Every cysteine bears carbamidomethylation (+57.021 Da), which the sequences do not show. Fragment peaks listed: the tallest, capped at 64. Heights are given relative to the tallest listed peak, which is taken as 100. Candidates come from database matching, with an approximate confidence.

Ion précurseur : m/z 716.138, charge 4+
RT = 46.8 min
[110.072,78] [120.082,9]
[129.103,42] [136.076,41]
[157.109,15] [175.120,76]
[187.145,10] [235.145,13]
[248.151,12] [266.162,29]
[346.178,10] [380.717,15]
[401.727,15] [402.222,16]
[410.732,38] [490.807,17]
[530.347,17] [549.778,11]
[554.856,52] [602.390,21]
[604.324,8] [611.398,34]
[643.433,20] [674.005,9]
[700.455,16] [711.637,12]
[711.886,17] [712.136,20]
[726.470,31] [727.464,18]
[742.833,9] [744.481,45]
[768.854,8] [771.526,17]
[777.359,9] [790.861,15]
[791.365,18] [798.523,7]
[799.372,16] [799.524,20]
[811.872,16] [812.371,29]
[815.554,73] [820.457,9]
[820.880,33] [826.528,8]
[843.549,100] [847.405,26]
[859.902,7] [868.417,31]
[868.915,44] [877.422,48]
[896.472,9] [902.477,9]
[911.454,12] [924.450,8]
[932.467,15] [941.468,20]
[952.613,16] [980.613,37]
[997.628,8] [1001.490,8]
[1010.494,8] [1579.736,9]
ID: RLFLLTVHKLSYYEYDFERGRR (0.99)
Modifications: none
Formula: C133H201N37O34
Calculated monoisotopic mass: 2860.5137 Da
Share of listed intensity explained: 77%
Taxon: Homo sapiens
Assigned peaks:
imm(H)	110.072
imm(F)	120.082
imm(Y)	136.076
y1-H2O	157.109
y1	175.120
internal HK	266.162
y6-H2O++	401.727
y6-NH3++	402.222
y6++	410.732
b8++	490.807
b4	530.347
y8++	549.778
b9++	554.856
b10-H2O++	602.390
b10++	611.398
b5	643.433
prec-H2O++++	711.637
prec-NH3++++	711.886
prec-NH3++++ iso1	712.136
b6-H2O	726.470
b6	744.481
y11-NH3++	768.854
y11++	777.359
y12-H2O++	811.872
y12-NH3++	812.371
a7	815.554
y6	820.457
y12++	820.880
b7-NH3	826.528
b7	843.549
y13-H2O++	868.417
y13-NH3++	868.915
y13++	877.422
b21+++	896.472
y21+++	902.477
y14-H2O++	932.467
y14++	941.468
a8	952.613
b8	980.613
y15-NH3++	1001.490

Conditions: The biological source of the sample is Homo sapiens. The peptides result from digestion with trypsin. The peptide ions were fragmented by HCD.